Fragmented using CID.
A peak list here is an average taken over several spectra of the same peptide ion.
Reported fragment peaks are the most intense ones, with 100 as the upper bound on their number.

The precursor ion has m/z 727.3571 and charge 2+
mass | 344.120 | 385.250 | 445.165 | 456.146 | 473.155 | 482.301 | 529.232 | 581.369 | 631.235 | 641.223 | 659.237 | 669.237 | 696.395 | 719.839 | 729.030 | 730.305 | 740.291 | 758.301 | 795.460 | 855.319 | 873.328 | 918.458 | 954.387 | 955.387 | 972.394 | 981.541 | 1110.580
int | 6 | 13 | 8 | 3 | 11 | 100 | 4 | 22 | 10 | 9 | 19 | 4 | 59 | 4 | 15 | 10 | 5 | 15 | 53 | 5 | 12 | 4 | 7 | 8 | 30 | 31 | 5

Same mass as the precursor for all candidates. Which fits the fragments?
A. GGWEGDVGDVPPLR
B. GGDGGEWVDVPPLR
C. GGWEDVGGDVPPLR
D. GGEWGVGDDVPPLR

GGDGGEWVDVPPLR, listed as B. Looking at matched b and y ions, we get 7 for A, 13 for B, 7 for C and 7 for D.

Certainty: almost certain
Interpreted peaks:
* 385.250 = y3
* 482.301 = y4
* 581.369 = y5
* 696.395 = y6
* 795.460 = y7
* 981.541 = y8
* 1110.580 = y9
* 344.120 = b5
* 473.155 = b6
* 659.237 = b7
* 758.301 = b8
* 873.328 = b9
* 972.394 = b10
* 641.223 = b7-H2O
* 740.291 = b8-H2O
* 855.319 = b9-H2O
* 954.387 = b10-H2O
* 445.165 = a6
* 631.235 = a7
* 730.305 = a8
* 955.387 = b10-H2O iso1